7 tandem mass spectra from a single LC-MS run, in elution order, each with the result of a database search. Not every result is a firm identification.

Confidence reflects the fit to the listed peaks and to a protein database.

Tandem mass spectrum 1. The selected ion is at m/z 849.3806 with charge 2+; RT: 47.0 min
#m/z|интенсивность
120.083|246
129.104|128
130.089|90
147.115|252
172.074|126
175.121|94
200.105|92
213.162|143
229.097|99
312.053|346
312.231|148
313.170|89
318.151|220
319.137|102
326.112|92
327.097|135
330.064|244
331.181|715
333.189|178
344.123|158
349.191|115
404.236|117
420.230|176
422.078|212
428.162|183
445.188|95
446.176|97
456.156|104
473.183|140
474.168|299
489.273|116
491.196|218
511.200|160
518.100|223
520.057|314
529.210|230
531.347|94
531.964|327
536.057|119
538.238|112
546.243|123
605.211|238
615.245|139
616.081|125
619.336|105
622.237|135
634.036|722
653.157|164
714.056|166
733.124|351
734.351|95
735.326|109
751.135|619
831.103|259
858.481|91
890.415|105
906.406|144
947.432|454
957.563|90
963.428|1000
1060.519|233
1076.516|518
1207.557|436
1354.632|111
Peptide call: NGGN(deam)FMIGGDDAQAW(ox)K
Assignment confidence: 99%
Assigned peaks: 963.428 (y9); 331.181 (y2-H2O); 1076.516 (y10); 1207.557 (y11); 474.168 (b5-NH3); 147.115 (y1); 120.083 (immonium F); 605.211 (b6-NH3); 491.196 (b5); 420.230 (y3); 344.123 (b4); 906.406 (y8); 473.183 (b5-H2O); 622.237 (b6); 327.097 (b4-NH3); 129.104 (y1-H2O); 172.074 (b2); 349.191 (y2); 1354.632 (y12); 735.326 (b7); 229.097 (b3); 734.351 (y6); 326.112 (b4-H2O); 130.089 (y1-NH3)

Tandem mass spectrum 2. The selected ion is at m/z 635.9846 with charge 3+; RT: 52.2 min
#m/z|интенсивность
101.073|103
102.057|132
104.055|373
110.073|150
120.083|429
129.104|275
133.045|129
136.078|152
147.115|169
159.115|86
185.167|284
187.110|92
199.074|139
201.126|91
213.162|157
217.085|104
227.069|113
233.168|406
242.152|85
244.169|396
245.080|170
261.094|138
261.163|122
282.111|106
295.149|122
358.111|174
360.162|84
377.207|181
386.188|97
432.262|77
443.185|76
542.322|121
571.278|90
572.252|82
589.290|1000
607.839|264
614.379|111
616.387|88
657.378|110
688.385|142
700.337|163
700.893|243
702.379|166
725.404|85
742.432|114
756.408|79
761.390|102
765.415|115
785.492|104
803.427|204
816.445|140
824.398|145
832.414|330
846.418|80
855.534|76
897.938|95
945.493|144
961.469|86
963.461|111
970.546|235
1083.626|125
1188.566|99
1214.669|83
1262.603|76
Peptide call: EDMESVMLDIQNGAKPK isolated at M+1
Assignment confidence: 99%
Assigned peaks: 244.169 (y2); 104.055 (immonium M); 129.104 (y1-H2O); 607.839 (y11²⁺); 700.893 (y13²⁺); 970.546 (y9); 358.111 (b3-H2O); 245.080 (b2); 147.115 (y1); 102.057 (a1); 1083.626 (y10); 542.322 (y10²⁺); 765.415 (y14²⁺); 742.432 (y7); 227.069 (b2-H2O); 614.379 (y6); 657.378 (y12²⁺); 217.085 (a2); 101.073 (immonium Q); 725.404 (y7-NH3); 242.152 (y5-NH3²⁺); 360.162 (internal MLD); 1214.669 (y11); 756.408 (y14-H2O²⁺)

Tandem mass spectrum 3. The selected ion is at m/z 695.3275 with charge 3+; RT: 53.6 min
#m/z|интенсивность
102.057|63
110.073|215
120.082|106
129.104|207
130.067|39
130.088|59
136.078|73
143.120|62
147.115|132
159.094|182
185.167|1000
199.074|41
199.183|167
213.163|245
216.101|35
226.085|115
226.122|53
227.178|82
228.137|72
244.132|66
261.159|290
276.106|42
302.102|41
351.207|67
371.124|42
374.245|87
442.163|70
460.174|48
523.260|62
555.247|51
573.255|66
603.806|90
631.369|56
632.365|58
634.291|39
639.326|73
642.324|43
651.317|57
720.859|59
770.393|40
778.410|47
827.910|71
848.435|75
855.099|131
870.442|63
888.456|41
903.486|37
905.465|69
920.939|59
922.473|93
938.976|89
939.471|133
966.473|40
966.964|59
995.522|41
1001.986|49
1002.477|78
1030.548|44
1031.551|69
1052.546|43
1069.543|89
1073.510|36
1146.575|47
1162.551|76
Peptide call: no confident match

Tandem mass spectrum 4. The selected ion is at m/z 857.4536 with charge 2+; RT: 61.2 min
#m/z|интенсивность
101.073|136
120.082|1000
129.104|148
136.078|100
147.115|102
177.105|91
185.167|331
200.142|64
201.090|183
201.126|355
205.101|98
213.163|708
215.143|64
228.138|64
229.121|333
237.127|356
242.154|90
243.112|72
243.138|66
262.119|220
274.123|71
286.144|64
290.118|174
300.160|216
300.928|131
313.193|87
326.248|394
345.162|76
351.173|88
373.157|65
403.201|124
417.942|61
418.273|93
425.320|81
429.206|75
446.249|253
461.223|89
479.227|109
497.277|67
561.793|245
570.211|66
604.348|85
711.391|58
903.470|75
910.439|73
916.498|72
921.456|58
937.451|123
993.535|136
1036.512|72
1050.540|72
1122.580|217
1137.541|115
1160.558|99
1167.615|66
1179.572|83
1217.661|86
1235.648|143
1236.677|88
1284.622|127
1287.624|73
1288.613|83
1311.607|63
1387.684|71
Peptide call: LVIVQSSIEEIQGGFA with an aluminium ion in place of three protons (+23.958 Da); the site is not settled
Assignment confidence: 90%
Assigned peaks: 120.082 (immonium F); 213.163 (b2); 326.248 (b3); 237.127 (y2); 185.167 (a2); 1122.580 (b10); 1235.648 (b11); 993.535 (b9); 101.073 (immonium Q); 479.227 (y5); 351.173 (y4); 1217.661 (b11-H2O); 425.320 (b4); 243.112 (internal QGG)

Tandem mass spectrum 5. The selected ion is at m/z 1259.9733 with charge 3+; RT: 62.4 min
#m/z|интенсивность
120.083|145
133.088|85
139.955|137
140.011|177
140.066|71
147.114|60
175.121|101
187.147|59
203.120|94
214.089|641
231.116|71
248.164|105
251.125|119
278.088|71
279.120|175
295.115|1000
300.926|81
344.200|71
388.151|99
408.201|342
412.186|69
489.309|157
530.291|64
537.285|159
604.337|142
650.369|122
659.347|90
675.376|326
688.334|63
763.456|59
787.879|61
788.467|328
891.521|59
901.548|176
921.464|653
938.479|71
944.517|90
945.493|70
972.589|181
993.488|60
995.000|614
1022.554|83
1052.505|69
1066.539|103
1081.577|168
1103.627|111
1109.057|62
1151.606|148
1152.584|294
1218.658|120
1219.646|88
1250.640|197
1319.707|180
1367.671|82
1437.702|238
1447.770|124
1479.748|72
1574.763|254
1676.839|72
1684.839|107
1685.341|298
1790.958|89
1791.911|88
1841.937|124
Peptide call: FM(ox)LPNAEYLIHQPMGGAVGGTQ(deam)QTDMAIIADQLTK isolated at M+1
Assignment confidence: 75%
Could also be: FM(ox)LPNAEYLIHQPMGGAVGGTQQTDMAIIADQLTK isolated at M+2 (10%)
The extra dalton could be deamidation or an isotope peak.
Assigned peaks for the leading candidate: 295.115 (b2); 408.201 (b3); 788.467 (y7); 675.376 (y6); 1685.341 (y32²⁺); 1152.584 (y23²⁺); 972.589 (y9); 1319.707 (y12); 901.548 (y8); 489.309 (y4); 120.083 (immonium F); 604.337 (y5); 1447.770 (y13); 1218.658 (y11); 1103.627 (y10); 248.164 (y2); 1791.911 (y17); 1479.748 (y28²⁺); 1676.839 (y32-NH3²⁺); 344.200 (b3-CH4SO); 231.116 (b2-CH4SO); 412.186 (internal PNAE); 688.334 (internal PNAEYL); 993.488 (b18²⁺); 147.114 (y1)

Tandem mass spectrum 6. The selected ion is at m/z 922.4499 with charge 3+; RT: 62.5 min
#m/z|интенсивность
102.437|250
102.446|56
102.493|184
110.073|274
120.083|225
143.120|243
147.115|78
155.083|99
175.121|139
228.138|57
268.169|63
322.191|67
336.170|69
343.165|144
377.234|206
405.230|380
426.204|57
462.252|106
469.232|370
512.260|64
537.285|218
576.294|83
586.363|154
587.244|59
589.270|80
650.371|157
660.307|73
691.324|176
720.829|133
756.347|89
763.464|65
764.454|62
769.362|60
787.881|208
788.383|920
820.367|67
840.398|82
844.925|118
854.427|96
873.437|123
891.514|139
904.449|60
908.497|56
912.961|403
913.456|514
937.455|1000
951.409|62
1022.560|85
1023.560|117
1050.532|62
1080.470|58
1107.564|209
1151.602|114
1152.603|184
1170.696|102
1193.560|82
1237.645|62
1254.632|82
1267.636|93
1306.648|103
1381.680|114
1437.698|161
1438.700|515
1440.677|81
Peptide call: AN(deam)GFNVLHPMGWDAFGLPAEQYAMK
Assignment confidence: 80%
Assigned peaks: 937.455 (y8); 469.232 (y8²⁺); 110.073 (immonium H); 120.083 (immonium F); 1107.564 (y10); 720.829 (b13²⁺); 854.427 (b8); 756.347 (b14²⁺); 1254.632 (y11); 840.398 (y7); 589.270 (internal PAEQY); 147.115 (y1); 660.307 (internal PAEQYA); 512.260 (y4); 268.169 (internal GLP); 1050.532 (y9); 769.362 (y6); 426.204 (internal PAEQ)

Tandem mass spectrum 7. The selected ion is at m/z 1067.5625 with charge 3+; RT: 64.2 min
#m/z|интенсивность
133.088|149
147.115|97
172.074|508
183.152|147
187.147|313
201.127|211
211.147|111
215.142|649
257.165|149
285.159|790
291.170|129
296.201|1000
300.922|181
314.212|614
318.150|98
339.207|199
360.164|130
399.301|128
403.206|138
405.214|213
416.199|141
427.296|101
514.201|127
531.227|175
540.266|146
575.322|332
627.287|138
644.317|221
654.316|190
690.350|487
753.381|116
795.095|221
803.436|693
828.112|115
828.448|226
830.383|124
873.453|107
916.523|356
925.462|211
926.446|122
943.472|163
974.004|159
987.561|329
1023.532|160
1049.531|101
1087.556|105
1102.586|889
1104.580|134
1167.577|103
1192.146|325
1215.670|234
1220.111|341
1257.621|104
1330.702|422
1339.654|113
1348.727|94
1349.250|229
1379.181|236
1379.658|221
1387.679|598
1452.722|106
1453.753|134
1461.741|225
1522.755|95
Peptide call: LSILPYGW(ox)TFEELLANQNQTLVNHGNGR
Assignment confidence: 35%
Assigned peaks: 296.201 (b3-H2O); 314.212 (b3); 1387.679 (y24²⁺); 1220.111 (y21-H2O²⁺); 1379.181 (y24-NH3²⁺); 201.127 (b2); 654.316 (y6); 540.266 (y5); 403.206 (y4); 399.301 (a4); 753.381 (y7); 1452.722 (b12); 1257.621 (y22²⁺); 427.296 (b4); 318.150 (internal PYG); 1522.755 (y14)

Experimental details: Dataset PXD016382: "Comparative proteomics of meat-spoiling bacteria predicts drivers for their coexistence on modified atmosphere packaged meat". Sample conditions: material: bacterial cells; medium: meat simulation medium; time: exponential growth phase. The digesting enzyme was trypsin. Setup: Q Exactive HF-X, HCD.